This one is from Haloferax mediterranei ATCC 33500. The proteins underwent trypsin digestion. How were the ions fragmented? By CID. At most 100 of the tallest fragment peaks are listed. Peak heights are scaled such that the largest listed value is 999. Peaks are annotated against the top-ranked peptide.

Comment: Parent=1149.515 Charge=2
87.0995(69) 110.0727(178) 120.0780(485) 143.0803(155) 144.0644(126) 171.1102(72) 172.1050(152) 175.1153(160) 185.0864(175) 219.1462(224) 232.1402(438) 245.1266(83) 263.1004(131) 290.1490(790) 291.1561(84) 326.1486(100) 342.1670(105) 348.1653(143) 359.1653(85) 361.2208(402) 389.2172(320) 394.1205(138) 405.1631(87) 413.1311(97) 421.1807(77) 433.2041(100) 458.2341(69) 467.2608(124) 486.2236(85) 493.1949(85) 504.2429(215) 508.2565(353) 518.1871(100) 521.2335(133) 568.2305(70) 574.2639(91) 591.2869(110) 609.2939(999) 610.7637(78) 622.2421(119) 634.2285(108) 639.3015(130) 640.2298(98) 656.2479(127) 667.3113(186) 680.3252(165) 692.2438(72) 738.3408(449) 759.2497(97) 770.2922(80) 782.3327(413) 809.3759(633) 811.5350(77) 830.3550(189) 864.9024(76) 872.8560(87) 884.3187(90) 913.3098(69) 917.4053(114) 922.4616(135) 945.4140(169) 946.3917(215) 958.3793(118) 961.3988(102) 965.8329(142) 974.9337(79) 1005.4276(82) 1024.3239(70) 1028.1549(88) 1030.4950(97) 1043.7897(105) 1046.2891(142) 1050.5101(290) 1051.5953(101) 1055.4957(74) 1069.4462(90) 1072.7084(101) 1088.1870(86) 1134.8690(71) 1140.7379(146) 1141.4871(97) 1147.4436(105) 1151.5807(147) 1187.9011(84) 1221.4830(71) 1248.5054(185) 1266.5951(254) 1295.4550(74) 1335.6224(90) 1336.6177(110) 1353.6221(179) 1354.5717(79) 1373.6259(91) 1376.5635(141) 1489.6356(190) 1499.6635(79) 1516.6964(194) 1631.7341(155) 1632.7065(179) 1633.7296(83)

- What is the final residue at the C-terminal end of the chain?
  The residue is arginine (R).

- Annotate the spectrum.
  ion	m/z
y_2 +GR	232.1402
y_4 +FE	508.2565
y_5 +T	609.2939
y_6 +E	738.3408
y_7 +A	809.3759
y_8 +I	922.4616
y_9 +Q	1050.5101
y_10 +T	1151.5807
y_11 +D	1266.5951
y_12 +S	1353.6221
y_13 +Y	1516.6964
y_14 +D	1631.7341
b_2 +AA	143.0803
b_3 +F	290.1490
b_4 +V	389.2172
b_5 +D	504.2429
b_6 +Y	667.3113
b_7 +D	782.3327
b_8 +Y	945.4140
b_10 +SD	1147.4436
b_11 +T	1248.5054
b_12 +Q	1376.5635
b_13 +I	1489.6356
y_5-H2O	591.2869
y_12-H2O	1335.6224
y_12-NH3	1336.6177
y_13-NH3	1499.6635
y_16-H2O²⁺	946.3917
a_4	361.2208
a_8	917.4053
AFVD internal	433.2041
VDYD internal	493.1949
imm(F)	120.0780

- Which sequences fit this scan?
  * AAFVDYDYSDTQIAETFEGR, 0.99

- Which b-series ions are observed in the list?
  b2, b3, b4, b5, b6, b7, b8, b10, b11, b12 and b13.

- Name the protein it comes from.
  Phosphonate ABC transporter, periplasmic phosphonate-binding protein (phnD1, I3R6I7), residues 331 to 350; the same sequence is also encoded elsewhere (other genes: 1).